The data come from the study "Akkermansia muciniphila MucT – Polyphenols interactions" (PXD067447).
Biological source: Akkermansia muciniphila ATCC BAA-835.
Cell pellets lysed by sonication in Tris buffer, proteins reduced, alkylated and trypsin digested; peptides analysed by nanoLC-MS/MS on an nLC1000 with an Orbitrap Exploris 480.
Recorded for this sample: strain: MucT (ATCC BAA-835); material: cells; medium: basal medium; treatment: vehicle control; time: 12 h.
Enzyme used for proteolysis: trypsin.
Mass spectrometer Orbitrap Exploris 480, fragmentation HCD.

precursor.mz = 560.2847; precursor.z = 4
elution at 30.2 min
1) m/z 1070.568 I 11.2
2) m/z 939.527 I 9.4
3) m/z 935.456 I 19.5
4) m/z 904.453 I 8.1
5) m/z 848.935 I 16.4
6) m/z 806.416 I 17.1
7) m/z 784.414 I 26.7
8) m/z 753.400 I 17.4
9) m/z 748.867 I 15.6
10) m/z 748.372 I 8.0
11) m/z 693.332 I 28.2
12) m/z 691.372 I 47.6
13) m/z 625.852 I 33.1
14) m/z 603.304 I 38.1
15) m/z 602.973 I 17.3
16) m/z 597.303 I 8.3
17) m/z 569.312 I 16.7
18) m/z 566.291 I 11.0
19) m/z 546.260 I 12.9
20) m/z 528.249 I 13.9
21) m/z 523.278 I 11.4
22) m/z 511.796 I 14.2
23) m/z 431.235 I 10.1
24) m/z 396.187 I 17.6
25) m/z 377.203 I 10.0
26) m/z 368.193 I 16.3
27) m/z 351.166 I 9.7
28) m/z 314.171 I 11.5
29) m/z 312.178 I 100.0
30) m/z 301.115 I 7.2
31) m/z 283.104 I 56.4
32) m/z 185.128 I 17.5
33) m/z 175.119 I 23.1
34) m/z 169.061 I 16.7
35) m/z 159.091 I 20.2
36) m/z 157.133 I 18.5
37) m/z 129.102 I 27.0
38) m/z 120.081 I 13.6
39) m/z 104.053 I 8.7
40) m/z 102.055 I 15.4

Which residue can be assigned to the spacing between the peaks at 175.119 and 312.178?
The spacing comes out at 137.059. That corresponds to histidine (H), residue mass 137.059.

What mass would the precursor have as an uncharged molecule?
The expression (m/z − 1.00728) × 4 evaluates to 2237.110 Da.

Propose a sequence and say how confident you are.
EGNLQEWMIDRIPKTDHR (99%)

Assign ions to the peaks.
m/z 175.119: y1
m/z 312.178: y2
m/z 528.249: y4
m/z 753.400: y6
m/z 377.203: y6²⁺
m/z 511.796: y8²⁺
m/z 569.312: y9²⁺
m/z 625.852: y10²⁺
m/z 691.372: y11²⁺
m/z 784.414: y12²⁺
m/z 523.278: y12³⁺
m/z 848.935: y13²⁺
m/z 566.291: y13³⁺
m/z 301.115: b3
m/z 904.453: y14-NH3²⁺
m/z 169.061: b2-H2O
m/z 283.104: b3-H2O
m/z 396.187: b4-H2O
m/z 102.055: a1
m/z 104.053: imm. M
m/z 159.091: imm. W
Probable second peptide in the scan: ALELFDAGGAR/2 at m/z 560.29, with b2 185.128, b3 314.171, y5 431.235, y6 546.260, y7 693.332, y8 806.416, y9 935.456